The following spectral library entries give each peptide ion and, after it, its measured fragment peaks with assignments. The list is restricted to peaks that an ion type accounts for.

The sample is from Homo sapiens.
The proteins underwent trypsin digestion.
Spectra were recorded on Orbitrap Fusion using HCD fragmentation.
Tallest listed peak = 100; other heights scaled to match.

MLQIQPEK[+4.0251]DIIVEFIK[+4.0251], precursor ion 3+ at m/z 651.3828
120.080 15 Imm-F
133.127 12 y1-H2O
151.137 11 y1
214.155 12 int(LQ-CO)
217.137 100 a2
229.118 7 int(DI)
242.149 29 int(LQ)
245.131 17 b2
264.221 9 y2
359.224 7 int(PEK[+4.0251])
370.210 9 int(QIQ)
373.191 23 b3
411.287 13 y3
540.334 13 y4
639.401 26 y5
669.907 35 y11^2+
700.416 8 int(PEK[+4.0251]DII)
724.932 25 y12-H2O^2+
725.431 43 y12-NH3^2+
752.482 26 y6
790.488 10 y13^2+
845.498 15 y14-H2O^2+
846.000 40 y14-NH3^2+
854.508 17 y14^2+
855.010 31 y14^2+ M+1
911.054 16 y15^2+
911.551 21 y15^2+ M+1
980.596 14 y8
1087.580 9 b9
1338.807 44 y11
Confidence in the match: confident

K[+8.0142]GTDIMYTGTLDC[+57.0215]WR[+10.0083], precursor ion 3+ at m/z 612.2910
136.076 58 Imm-Y
185.126 10 y1
371.205 9 y2
392.202 8 b4-H2O
410.211 9 b4
450.206 8 y7-H2O^2+
523.300 23 b5
531.237 48 y3
626.341 10 a6
636.323 8 b6-H2O
646.265 100 y4
654.338 63 b6
759.348 51 y5
817.402 31 b7
860.396 19 y6
899.412 24 y7-H2O
917.419 44 y7
918.435 24 b8
975.467 11 b9
1000.455 24 y8-H2O
1018.467 16 y8
1058.510 13 b10-H2O
1076.521 11 b10
1163.512 8 y9-H2O
Confidence in the match: confident